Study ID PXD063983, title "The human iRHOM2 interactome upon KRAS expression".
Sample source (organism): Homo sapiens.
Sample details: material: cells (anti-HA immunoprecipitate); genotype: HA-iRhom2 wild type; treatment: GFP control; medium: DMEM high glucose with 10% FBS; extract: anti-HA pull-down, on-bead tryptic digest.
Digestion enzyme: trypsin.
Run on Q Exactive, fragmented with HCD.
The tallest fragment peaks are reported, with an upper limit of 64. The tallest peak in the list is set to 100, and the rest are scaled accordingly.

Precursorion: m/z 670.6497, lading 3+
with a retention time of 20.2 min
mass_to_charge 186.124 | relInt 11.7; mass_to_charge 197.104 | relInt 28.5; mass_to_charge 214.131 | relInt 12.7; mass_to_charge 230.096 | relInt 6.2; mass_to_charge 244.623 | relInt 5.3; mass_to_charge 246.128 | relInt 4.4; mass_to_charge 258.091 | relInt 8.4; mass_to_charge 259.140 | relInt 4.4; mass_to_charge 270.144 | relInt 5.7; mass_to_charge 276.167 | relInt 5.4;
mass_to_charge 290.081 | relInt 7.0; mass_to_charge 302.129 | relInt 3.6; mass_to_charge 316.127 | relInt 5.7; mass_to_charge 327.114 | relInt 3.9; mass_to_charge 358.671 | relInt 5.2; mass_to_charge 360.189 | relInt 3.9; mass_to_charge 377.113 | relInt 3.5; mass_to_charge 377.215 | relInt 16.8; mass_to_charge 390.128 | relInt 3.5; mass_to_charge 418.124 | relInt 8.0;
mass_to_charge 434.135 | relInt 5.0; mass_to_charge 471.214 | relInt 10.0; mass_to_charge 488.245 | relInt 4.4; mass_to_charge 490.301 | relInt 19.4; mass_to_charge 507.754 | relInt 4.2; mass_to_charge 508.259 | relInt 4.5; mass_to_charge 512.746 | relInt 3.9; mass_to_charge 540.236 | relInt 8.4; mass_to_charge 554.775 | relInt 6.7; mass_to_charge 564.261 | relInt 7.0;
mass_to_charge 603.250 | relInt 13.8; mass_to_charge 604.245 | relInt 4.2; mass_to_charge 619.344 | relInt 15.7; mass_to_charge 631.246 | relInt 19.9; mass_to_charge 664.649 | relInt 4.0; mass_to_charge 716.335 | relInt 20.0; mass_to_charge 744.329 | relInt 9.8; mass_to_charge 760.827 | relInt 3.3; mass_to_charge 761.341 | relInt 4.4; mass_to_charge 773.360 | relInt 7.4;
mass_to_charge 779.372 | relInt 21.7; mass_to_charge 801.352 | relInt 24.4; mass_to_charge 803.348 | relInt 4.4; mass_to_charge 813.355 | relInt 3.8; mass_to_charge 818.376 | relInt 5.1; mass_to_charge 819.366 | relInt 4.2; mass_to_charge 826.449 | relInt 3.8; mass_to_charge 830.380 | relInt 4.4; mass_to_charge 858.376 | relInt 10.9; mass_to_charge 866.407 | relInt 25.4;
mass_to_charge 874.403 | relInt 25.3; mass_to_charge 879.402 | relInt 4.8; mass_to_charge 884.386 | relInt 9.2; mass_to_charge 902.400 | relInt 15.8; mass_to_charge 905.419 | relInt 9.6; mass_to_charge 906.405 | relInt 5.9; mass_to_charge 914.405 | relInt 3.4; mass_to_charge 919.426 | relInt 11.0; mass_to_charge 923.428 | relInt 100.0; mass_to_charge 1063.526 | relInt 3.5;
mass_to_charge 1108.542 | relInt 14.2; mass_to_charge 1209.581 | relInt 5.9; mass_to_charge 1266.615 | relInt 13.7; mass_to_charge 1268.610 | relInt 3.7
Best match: GRPC[Carbamidomethyl]C[Carbamidomethyl]IGTK[Carbamidomethyl]GSC[Carbamidomethyl]EITTR
Estimated confidence: 90%
Modifications: carbamidomethylation on C4, carbamidomethylation on C5, carbamidomethylation on K9 and carbamidomethylation on C12 | Elemental formula: C78H136N28O28S3 | Calculated monoisotopic mass: 2008.9241 Da | Backbone bonds with an ion: 13 of 16 | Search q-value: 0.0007 | Protein: Inactive rhomboid protein 2 (RHBDF2, Q6PJF5) | Location: 597-613 | Taxon: Homo sapiens | Neutral mass: 2008.927 Da | Residues whose order the peaks leave open: G1-R2, P3-C4, T16-R17
Annotation:
923.428: y8
197.104: b2-NH3
866.407: y7
874.403: a8
801.352: b7
779.372: y6
716.335: a6
631.246: b5
490.301: y4
377.215: y3
902.400: b8
619.344: y5
1108.542: y9
603.250: a5
1266.615: y11
214.131: b2
471.214: b4
744.329: b6
905.419: y8-H2O
884.386: b8-H2O
258.091: internal-PC[Carbamidomethyl]
418.124: internal-PC[Carbamidomethyl]C[Carbamidomethyl]
773.360: a7
564.261: b10-NH3++
290.081: internal-C[Carbamidomethyl]E
554.775: y9++
230.096: internal-PC[Carbamidomethyl]-CO
906.405: y8-NH3
316.127: b5++
276.167: y2
434.135: internal-GSC[Carbamidomethyl]E
259.140: y2-NH3
664.649: precursor-H2O+++
360.189: y3-NH3
377.113: internal-SC[Carbamidomethyl]E
760.827: b13++